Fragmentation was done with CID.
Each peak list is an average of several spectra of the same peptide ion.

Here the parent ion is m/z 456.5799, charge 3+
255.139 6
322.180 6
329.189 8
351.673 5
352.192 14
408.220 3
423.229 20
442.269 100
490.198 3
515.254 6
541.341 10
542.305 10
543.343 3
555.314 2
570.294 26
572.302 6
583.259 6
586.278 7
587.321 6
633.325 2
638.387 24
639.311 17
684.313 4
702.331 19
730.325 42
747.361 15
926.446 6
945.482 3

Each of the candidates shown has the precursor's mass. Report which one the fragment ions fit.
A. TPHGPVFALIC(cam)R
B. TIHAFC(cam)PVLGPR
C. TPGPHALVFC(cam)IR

(B)

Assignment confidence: firm, 99%
Fragment matches:
* 329.189 = y3
* 442.269 = y4
* 541.341 = y5
* 638.387 = y6
* 945.482 = y8
* 352.192 = b3
* 423.229 = b4
* 570.294 = b5
* 730.325 = b6
* 926.446 = b8
* 255.139 = y2-17
* 542.305 = a5
* 702.331 = a6
* 322.180 = internal IHA